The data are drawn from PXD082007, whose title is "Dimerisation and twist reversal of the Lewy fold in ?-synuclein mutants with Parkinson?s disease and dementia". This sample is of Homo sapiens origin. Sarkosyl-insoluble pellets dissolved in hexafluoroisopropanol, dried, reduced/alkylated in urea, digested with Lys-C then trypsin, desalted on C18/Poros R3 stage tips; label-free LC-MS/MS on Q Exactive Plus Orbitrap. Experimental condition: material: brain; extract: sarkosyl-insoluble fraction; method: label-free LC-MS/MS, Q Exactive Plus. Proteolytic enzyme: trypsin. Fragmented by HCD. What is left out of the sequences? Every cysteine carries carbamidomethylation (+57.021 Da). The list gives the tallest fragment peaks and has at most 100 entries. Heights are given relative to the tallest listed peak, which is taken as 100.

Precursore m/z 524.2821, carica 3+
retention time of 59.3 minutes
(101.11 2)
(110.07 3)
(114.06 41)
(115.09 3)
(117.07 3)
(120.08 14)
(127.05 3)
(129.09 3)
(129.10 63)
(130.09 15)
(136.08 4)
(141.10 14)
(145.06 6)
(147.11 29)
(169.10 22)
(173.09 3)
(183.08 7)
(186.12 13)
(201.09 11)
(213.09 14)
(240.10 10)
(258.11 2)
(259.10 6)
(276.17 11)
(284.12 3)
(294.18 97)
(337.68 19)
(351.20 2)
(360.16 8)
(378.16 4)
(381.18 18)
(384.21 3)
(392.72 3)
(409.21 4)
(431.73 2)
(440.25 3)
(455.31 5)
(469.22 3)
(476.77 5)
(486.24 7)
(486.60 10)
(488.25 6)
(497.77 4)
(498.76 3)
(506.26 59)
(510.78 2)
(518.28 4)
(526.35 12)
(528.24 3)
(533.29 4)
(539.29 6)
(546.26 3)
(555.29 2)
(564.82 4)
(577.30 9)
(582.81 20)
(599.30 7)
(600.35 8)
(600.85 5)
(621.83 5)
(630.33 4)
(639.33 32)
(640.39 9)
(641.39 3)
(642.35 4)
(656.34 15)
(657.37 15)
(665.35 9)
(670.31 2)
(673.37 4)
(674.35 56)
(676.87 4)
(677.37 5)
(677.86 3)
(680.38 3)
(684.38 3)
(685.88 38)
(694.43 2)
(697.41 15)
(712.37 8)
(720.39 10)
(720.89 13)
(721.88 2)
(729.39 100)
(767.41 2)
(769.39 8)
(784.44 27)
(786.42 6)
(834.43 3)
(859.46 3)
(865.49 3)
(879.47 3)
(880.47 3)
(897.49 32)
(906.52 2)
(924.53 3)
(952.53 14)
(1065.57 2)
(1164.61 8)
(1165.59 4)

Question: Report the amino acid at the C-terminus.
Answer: That is lysine (K).

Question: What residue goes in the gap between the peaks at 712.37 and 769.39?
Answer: That is a gap of 57.02, so it matches glycine (G) (residue mass 57.02).

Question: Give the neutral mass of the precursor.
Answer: 1569.824 Da, found by subtracting 1.00728 from the m/z and multiplying the difference by 3.

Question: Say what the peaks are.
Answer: [(147.11, "y1+"), (294.18, "y2+"), (409.21, "y3+"), (506.26, "y4+"), (577.30, "y5+"), (674.35, "y6+"), (337.68, "y6++"), (859.46, "y8+"), (564.82, "y10++"), (600.35, "y11++"), (657.37, "y12++"), (685.88, "y13++"), (729.39, "y14++"), (486.60, "y14+++"), (114.06, "b1+"), (201.09, "b2+"), (258.11, "b3+"), (712.37, "b7+"), (769.39, "b8+"), (897.49, "b9+"), (497.77, "b10++"), (1065.57, "b11+"), (533.29, "b11++"), (639.33, "b13++"), (129.10, "y1-H2O+"), (130.09, "y1-NH3+"), (276.17, "y2-H2O+"), (488.25, "y4-H2O+"), (656.34, "y6-H2O+"), (784.44, "y7-H2O+"), (392.72, "y7-H2O++"), (676.87, "y13-H2O++"), (677.37, "y13-NH3++"), (720.39, "y14-H2O++"), (720.89, "y14-NH3++"), (183.08, "b2-H2O+"), (240.10, "b3-H2O+"), (879.47, "b9-H2O+"), (880.47, "b9-NH3+"), (440.25, "b9-H2O++"), (630.33, "b13-H2O++"), (173.09, "a2+"), (684.38, "a7+"), (518.28, "p-H2O+++"), (117.07, "internal SG-CO"), (127.05, "internal SG-H2O"), (141.10, "internal PA-CO"), (145.06, "internal SG"), (169.10, "internal PA"), (186.12, "internal GK"), (213.09, "internal PD"), (259.10, "internal SGN"), (284.12, "internal APD"), (360.16, "internal PDF"), (381.18, "internal PAPD"), (455.31, "internal RIGK"), (101.11, "immonium K"), (120.08, "immonium F")]

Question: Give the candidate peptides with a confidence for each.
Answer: [Acetyl]-ASGNARIGKPAPDFK
How sure: confident, 99%
Could also be: none found